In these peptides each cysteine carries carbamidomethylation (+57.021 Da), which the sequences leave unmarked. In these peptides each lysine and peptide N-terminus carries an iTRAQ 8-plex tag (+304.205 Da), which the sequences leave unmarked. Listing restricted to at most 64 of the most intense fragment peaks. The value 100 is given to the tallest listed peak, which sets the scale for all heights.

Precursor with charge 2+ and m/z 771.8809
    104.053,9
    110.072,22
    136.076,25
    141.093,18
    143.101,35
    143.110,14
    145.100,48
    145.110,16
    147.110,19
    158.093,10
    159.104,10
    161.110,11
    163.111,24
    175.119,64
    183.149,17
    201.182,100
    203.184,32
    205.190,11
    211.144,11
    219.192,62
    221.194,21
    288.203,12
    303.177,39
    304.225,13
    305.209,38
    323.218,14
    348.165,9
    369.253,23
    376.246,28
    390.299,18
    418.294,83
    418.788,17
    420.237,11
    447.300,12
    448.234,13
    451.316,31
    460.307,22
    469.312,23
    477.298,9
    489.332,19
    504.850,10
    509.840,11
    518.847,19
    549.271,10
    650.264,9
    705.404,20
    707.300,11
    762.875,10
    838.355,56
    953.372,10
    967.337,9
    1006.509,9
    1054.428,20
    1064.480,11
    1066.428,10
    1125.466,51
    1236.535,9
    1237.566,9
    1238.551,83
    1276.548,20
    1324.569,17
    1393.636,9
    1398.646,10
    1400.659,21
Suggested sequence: LATDMGSMQER
ID confidence: 0.99
Modifications: only the fixed ones; Formula: C55[13C]7H107N18[15N]O22S2; Theoretical neutral mass: 1541.7485 Da; Mass error: -0.8 ppm; Intensity explained: 28%; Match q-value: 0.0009; Stretches of unproven order: M5-E10
Explained peaks:
    104.053,9 imm(M)
    110.072,22 unknown
    136.076,25 unknown
    141.093,18 unknown
    143.101,35 unknown
    143.110,14 unknown
    145.100,48 unknown
    145.110,16 unknown
    147.110,19 unknown
    158.093,10 y(1)-NH3+
    159.104,10 unknown
    161.110,11 unknown
    163.111,24 unknown
    175.119,64 y(1)+
    183.149,17 unknown
    201.182,100 unknown
    203.184,32 unknown
    205.190,11 unknown
    211.144,11 unknown
    219.192,62 unknown
    221.194,21 unknown
    288.203,12 unknown
    303.177,39 unknown
    304.225,13 unknown
    305.209,38 whole tag
    323.218,14 unknown
    348.165,9 unknown
    369.253,23 unknown
    376.246,28 unknown
    390.299,18 a(1)+
    418.294,83 b(1)+
    418.788,17 unknown
    420.237,11 unknown
    447.300,12 unknown
    448.234,13 unknown
    451.316,31 unknown
    460.307,22 unknown
    469.312,23 unknown
    477.298,9 unknown
    489.332,19 b(2)+
    504.850,10 unknown
    509.840,11 unknown
    518.847,19 unknown
    549.271,10 unknown
    650.264,9 unknown
    705.404,20 b(4)+
    707.300,11 unknown
    762.875,10 prec-H2O++
    838.355,56 y(7)+
    953.372,10 y(8)+
    967.337,9 unknown
    1006.509,9 unknown
    1054.428,20 y(9)+
    1064.480,11 unknown
    1066.428,10 unknown
    1125.466,51 y(10)+
    1236.535,9 unknown
    1237.566,9 unknown
    1238.551,83 unknown
    1276.548,20 unknown
    1324.569,17 unknown
    1393.636,9 unknown
    1398.646,10 unknown
    1400.659,21 unknown

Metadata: The sample under study is from Penaeus vannamei. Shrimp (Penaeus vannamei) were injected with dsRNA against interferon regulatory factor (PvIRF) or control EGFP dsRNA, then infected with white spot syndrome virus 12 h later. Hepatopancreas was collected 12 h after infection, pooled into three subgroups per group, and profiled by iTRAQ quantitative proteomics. The enzyme used for digestion was trypsin. These spectra were measured on Q Exactive HF.